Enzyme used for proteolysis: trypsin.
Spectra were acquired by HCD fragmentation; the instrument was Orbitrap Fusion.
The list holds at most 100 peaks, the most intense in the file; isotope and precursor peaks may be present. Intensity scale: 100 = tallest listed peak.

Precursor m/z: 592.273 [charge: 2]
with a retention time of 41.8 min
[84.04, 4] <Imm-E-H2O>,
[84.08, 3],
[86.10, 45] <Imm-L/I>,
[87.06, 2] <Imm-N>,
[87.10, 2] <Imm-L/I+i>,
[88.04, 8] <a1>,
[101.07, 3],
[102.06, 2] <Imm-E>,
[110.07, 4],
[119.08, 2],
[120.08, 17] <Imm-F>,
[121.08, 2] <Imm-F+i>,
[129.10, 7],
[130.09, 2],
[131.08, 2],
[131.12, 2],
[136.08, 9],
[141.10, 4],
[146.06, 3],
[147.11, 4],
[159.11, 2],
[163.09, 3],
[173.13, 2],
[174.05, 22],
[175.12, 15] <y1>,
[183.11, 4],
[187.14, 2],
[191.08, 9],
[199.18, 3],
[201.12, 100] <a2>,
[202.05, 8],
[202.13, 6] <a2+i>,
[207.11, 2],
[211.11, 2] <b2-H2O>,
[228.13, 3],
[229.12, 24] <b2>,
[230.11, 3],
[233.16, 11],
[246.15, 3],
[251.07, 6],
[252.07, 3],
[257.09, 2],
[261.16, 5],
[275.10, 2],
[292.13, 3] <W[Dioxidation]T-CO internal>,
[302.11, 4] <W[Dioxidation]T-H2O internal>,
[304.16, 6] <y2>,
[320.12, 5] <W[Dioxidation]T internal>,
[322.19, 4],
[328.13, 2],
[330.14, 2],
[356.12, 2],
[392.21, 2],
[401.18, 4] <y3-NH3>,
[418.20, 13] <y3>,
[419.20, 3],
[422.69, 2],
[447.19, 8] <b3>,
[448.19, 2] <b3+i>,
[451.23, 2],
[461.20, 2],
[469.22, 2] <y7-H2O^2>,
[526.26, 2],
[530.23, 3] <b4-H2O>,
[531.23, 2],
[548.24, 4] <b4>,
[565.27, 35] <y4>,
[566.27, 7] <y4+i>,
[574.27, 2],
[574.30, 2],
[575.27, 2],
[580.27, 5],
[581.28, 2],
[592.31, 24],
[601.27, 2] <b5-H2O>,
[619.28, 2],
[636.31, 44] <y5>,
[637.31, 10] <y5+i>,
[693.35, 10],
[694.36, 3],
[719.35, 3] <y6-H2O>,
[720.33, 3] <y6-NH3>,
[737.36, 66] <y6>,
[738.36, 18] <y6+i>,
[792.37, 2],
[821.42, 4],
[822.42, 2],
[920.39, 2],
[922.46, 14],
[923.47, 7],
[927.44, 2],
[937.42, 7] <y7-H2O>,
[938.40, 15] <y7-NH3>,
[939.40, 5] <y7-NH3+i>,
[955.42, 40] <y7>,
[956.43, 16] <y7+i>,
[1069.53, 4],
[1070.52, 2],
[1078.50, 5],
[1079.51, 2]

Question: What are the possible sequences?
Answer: DLW[Dioxidation]TAFNER
P(correct): 0.90
Other possibilities: none in contention